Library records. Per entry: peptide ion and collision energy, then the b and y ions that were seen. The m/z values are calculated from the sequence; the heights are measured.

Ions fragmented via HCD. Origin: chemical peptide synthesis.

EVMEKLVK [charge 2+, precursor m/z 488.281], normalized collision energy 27
147.1128 84 y1
229.1183 46 b2
246.1812 23 y2
308.7050 2 y5++
359.2653 18 y3
360.1588 4 b3
374.2253 60 y6++
423.7595 33 y7++
487.3603 31 y4
489.2014 3 b4
616.4028 36 y5
617.2963 2 b5
730.3804 6 b6
747.4433 100 y6
829.4488 9 b7
846.5117 4 y7

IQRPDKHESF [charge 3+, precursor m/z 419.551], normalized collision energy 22
166.0863 12 y1
199.6292 1 b3++
242.1499 2 b2
253.1183 5 y2
305.6690 1 b5++
324.1610 8 y5++
369.7165 1 b6++
382.1609 1 y3
398.2510 1 b3
430.2009 1 y7++
438.2459 3 b7++
502.7672 9 b8++
508.2514 21 y8++
519.2198 2 y4
546.2833 29 b9++
572.2807 100 y9++
610.3307 7 b5
647.3148 2 y5
738.4257 1 b6
859.3945 1 y7

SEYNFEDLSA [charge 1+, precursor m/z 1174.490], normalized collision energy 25
217.0819 7 b2
380.1452 19 b3
494.1881 40 b4
534.2406 5 y5
641.2566 80 b5
681.3090 19 y6
770.2991 41 b6
795.3519 11 y7
885.3261 98 b7
958.4153 17 y8
998.4102 100 b8
1085.4421 54 b9

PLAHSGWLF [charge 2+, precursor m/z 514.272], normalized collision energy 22
166.0863 86 y1
211.1441 6 b2
279.1703 35 y2
282.1812 1 b3
375.1901 47 b7++
419.2401 7 b4
431.7321 100 b8++
465.2496 2 y3
506.2722 3 b5
563.2936 6 b6
609.3031 3 y5
749.3729 81 b7
817.3992 10 y7
862.4570 100 b8
930.4832 5 y8

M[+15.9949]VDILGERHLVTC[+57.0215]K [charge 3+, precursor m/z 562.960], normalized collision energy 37
147.1128 62 y1
247.1111 32 b2
307.1435 100 y2
362.1380 33 b3
379.2049 2 y6++
408.1911 94 y3
457.2555 10 y7++
465.7393 12 b8++
475.2221 4 b4
507.2596 29 y4
521.7767 3 y8++
534.2687 6 b9++
550.2875 47 y9++
590.8108 3 b10++
606.8295 55 y10++
620.3436 12 y5
663.3715 34 y11++
720.8850 48 y12++
757.4025 10 y6
770.4193 8 y13++
913.5037 6 y7
930.4713 10 b8
1067.5303 2 b9
1099.5677 20 y9
1212.6517 8 y10

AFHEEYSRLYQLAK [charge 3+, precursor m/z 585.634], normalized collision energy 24
147.1128 16 y1
218.1499 3 y2
219.1128 10 b2
356.1717 22 b3
485.2143 3 b4
510.7303 3 b8++
567.2723 3 b9++
571.3218 11 y9++
635.8431 18 y10++
648.8040 3 b10++
700.3644 84 y11++
712.8333 35 b11++
768.8939 100 y12++
804.8939 17 b13++

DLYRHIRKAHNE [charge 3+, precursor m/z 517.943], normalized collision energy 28
148.0604 10 y1
229.1183 2 b2
262.1034 36 y2
343.1745 2 b5++
399.1623 4 y3
399.7165 1 b6++
434.2434 4 y7++
477.7670 5 b7++
502.7729 5 y8++
541.8145 6 b8++
548.2827 3 b4
577.3331 8 b9++
580.8234 2 y9++
598.2944 2 y5
645.8625 100 b10++
662.3551 5 y10++
685.3416 3 b5
702.8840 11 b11++
754.3954 1 y6

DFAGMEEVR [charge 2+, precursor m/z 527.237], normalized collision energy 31
175.1190 7 y1
263.1026 44 b2
274.1874 13 y2
332.1602 3 y5++
334.1397 7 b3
391.1612 4 b4
396.1895 1 y7++
403.2299 8 y3
522.2017 1 b5
532.2725 21 y4
651.2443 1 b6
663.3130 14 y5
720.3345 88 y6
791.3716 100 y7

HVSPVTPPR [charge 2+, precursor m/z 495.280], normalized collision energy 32
175.1190 2 y1
237.1346 63 b2
272.1717 1 y2
324.1666 9 b3
333.7003 3 y6++
369.2245 5 y3
377.2163 1 y7++
470.2722 3 y4
520.2878 1 b5
569.3406 1 y5
621.3355 1 b6
666.3933 28 y6
718.3882 1 b7
753.4254 100 y7
852.4938 20 y8

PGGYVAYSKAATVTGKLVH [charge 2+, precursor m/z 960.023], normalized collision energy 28
155.0815 1 b2
156.0768 65 y1
212.1030 10 b3
255.1452 35 y2
368.2292 16 y3
375.1663 44 b4
474.2347 40 b5
496.3242 4 y4
545.2719 39 b6
553.3456 11 y5
654.3933 19 y6
708.3351 24 b7
712.3644 2 b15++
723.4092 5 y14++
753.4617 8 y7
772.9434 6 y15++
776.4119 22 b16++
795.3672 9 b8
832.9540 64 b17++
854.5094 15 y8
882.4882 100 b18++
882.9858 56 y17++
911.4965 7 y18++
923.4622 18 b9
925.5466 18 y9
994.4993 16 b10
996.5837 28 y10
1065.5364 16 b11
1124.6786 14 y11
1166.5841 6 b12
1211.7107 26 y12
1265.6525 16 b13
1366.7002 6 b14
1374.7739 23 y13
1423.7216 2 b15
1445.8110 20 y14
1544.8795 3 y15
1551.8165 9 b16
1664.9006 10 b17
1763.9690 13 b18
1764.9644 5 y17

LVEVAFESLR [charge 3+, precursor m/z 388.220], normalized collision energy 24
175.1190 41 y1
213.1598 26 b2
326.1767 14 y5++
342.2024 38 b3
375.2350 24 y3
441.2708 16 b4
504.2776 100 y4
651.3461 36 y5
722.3832 16 y6